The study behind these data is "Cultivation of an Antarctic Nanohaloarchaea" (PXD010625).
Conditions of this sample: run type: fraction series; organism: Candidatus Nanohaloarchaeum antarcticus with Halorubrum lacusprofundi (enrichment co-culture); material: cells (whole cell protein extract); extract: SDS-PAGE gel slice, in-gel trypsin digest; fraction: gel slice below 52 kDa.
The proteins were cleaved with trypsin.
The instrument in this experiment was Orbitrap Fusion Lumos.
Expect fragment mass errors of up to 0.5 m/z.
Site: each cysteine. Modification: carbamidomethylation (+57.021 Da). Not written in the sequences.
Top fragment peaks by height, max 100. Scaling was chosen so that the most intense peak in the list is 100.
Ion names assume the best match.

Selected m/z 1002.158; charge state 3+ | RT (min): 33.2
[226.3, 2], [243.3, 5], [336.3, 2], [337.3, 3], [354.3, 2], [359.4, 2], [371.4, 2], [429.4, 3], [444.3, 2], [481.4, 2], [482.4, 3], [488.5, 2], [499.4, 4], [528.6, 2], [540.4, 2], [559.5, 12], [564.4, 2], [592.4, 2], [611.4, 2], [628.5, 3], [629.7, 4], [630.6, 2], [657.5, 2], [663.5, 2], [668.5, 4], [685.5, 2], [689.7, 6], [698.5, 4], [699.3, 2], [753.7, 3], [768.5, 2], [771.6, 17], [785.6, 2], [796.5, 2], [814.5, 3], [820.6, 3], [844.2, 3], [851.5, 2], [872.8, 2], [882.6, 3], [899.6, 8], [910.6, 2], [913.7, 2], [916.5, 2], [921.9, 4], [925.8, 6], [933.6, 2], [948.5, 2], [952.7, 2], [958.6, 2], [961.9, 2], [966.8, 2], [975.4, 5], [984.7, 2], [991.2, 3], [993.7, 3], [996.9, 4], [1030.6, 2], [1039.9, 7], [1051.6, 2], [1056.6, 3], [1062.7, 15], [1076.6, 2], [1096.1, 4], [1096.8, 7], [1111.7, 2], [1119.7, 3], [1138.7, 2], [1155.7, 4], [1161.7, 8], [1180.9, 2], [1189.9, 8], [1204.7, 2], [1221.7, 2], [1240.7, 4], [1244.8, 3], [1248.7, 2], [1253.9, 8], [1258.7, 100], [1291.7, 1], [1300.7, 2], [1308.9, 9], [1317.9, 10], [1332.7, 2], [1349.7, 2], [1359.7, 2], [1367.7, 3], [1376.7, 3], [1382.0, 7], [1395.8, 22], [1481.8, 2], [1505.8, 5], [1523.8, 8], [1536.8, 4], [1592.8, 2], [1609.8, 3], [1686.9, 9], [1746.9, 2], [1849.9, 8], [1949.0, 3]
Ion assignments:
559.5	y5
771.6	y7
899.6	y8
1062.7	y9
1161.7	y10
1258.7	y11
1395.8	y12
698.5	y12++
1523.8	y13
1686.9	y14
844.2	y14++
1849.9	y15
925.8	y15++
1949.0	y16
1096.1	y18++
1253.9	y20++
1317.9	y21++
1382.0	y22++
243.3	b2
499.4	b4
628.5	b5
814.5	b6
1056.6	b8
1155.7	b9
1481.8	b11
1609.8	b12
657.5	y6-NH3
882.6	y8-NH3
1240.7	y11-H2O
1244.8	y20-H2O++
1308.9	y21-H2O++
482.4	b4-NH3
611.4	b5-NH3
910.6	b7-NH3
1138.7	b9-NH3
1300.7	b10-H2O
913.7	b14-H2O++
First choice: NQKQEWLEVYYQHPVYQPDAELAR
Estimated confidence: 0.99
Other possibilities: none close
Modified residues: none
Monoisotopic mass: 3003.4515 Da
Intensity explained: 66%
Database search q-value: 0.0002
Precursor neutral mass: 3003.452 Da
Order taken from the database: N1-Q2, L7-E8, P18-D19, A20-R24